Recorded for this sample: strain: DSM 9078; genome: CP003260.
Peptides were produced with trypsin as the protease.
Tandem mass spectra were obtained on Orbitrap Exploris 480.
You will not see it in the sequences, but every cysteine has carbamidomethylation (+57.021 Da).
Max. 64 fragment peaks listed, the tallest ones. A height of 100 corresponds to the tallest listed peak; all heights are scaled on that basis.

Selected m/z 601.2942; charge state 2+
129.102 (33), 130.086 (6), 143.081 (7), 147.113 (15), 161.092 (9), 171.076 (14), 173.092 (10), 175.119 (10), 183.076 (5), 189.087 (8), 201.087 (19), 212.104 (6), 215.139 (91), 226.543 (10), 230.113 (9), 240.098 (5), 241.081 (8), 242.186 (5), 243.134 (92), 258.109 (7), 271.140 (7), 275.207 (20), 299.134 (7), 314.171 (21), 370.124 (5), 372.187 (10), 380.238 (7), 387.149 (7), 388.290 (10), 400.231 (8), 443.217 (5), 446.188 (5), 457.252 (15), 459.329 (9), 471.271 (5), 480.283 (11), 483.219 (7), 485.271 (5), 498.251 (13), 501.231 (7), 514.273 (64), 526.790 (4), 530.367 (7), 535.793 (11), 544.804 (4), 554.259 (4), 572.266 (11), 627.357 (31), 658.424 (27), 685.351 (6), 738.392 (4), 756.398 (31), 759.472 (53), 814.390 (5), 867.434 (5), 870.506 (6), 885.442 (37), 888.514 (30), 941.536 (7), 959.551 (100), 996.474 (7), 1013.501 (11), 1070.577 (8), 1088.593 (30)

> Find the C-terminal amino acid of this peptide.
That is arginine (R).

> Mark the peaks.
175.119	y1 +R
400.231	y4 +PGA
457.252	y5 +G
514.273	y6 +G
627.357	y7 +I
756.398	y8 +E
885.442	y9 +E
1013.501	y10 +Q
189.087	b2 +ST
446.188	b4 +QE
738.392	y8-H2O
867.434	y9-H2O
996.474	y10-NH3
498.251	y10-H2O²⁺
171.076	b2-H2O
299.134	b3-H2O
161.092	a2
212.104	int GGP
387.149	int QEE

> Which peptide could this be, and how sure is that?
STQEEIGGPGAR (0.99)

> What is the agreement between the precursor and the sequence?
theoretical_mz=601.2940; error=+0.3 ppm.

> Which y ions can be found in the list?
y1, y4, y5, y6, y7, y8, y9 and y10.